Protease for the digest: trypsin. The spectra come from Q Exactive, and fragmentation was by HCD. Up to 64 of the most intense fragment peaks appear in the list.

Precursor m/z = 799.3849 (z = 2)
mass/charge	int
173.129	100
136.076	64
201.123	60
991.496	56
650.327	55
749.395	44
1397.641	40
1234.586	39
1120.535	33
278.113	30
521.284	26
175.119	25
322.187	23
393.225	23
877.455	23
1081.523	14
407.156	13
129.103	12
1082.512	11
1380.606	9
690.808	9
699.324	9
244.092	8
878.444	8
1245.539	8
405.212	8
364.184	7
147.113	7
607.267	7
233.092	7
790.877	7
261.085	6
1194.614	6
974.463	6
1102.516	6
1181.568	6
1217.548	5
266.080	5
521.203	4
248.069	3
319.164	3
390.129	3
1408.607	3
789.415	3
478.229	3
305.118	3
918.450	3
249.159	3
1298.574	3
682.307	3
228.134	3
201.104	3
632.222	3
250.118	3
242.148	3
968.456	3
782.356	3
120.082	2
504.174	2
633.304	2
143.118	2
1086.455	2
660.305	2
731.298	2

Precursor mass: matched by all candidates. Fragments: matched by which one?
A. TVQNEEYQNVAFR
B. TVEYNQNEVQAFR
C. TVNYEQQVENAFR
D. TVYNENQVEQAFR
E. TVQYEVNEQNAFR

Select D (TVYNENQVEQAFR). Matched b and y ions by option: 6 for A, 10 for B, 10 for C, 16 for D and 6 for E.

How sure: 99%
Peak labels: 120.082 = immonium F; 136.076 = immonium Y; 173.129 = a2; 175.119 = y1; 201.123 = b2; 228.134 = int(QV); 244.092 = int(NE); 250.118 = int(YN-CO); 278.113 = int(YN); 322.187 = y2; 364.184 = b3; 393.225 = y3; 407.156 = int(YNE); 478.229 = b4; 521.203 = int(YNEN); 521.284 = y4; 607.267 = b5; 633.304 = y5-NH3; 650.327 = y5; 690.808 = y11-NH3²⁺; 699.324 = y11²⁺; 749.395 = y6; 790.877 = parent-NH3²⁺; 877.455 = y7; 974.463 = y8-NH3; 991.496 = y8; 1120.535 = y9; 1217.548 = y10-NH3; 1234.586 = y10; 1380.606 = y11-NH3; 1397.641 = y11